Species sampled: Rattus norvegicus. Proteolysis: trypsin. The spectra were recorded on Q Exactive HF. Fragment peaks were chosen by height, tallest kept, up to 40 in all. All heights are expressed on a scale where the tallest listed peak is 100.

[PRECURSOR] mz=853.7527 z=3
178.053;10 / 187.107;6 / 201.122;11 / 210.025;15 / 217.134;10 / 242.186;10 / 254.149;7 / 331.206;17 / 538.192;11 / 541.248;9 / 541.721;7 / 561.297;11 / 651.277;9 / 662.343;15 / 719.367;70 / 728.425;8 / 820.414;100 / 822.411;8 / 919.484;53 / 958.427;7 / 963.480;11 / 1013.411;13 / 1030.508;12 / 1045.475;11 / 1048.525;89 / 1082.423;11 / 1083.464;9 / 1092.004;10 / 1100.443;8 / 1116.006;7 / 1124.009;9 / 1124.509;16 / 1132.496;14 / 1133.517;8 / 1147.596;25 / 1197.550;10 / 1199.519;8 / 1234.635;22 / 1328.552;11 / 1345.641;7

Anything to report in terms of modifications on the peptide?
Yes. Modification list: N-ethylmaleimide on C6 and oxidation on M10.

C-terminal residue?
That is arginine (R).

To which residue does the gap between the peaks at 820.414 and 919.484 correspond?
Gap: 99.070 | Match: valine (V) | Residue mass: 99.068

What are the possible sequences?
1. ALKPPC(nem)DLSM(ox)QSVEVTGTTEGVR: almost certain

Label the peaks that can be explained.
{"187.11": "int(SV)", "201.12": "int(LS)", "242.19": "int(LK)", "331.21": "y3", "538.19": "int(PPC(nem)D)", "561.30": "y5", "651.28": "int(PPC(nem)DL)", "662.34": "y6", "719.37": "y7", "820.41": "y8", "919.48": "y9", "963.48": "b8", "1030.51": "y10-H2O", "1048.53": "y10", "1124.01": "y20++", "1124.51": "y20++ iso1", "1147.60": "y11", "1197.55": "b10", "1234.64": "y12", "1345.64": "y13-NH3"}